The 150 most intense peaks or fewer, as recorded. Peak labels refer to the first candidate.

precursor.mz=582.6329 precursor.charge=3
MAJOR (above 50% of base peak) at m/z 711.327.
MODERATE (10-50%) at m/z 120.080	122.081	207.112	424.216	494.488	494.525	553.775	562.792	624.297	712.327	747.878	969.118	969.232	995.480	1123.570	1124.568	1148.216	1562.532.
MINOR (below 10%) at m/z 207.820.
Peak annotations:
mz,ion
120.080,immonium F
207.112,a2
424.216,y3
553.775,y10-17^2+
624.297,y5
711.327,y6
712.327,y6 13C
747.878,y13-17^2+
995.480,y9
1123.570,y10
1124.568,y10 13C
Top hit: FSQFIKNGISAENYK - 90%
Chemical formula: C80H120N20O24
Precursor error: -0.9 ppm
Intensity explained: 69%
Bonds covered: 5 of 14
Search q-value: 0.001
Protein: Ribosomal protein L5 (SS50377_19211, V6LLC9)
Position in protein: 220-234
Organism: Spironucleus salmonicida

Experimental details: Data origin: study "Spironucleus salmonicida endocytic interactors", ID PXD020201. The sample originates from Spironucleus salmonicida. Conditions of this sample: extract: native anti-HA co-immunoprecipitation eluate. Digest: trypsin. Data were collected on Orbitrap Fusion Lumos.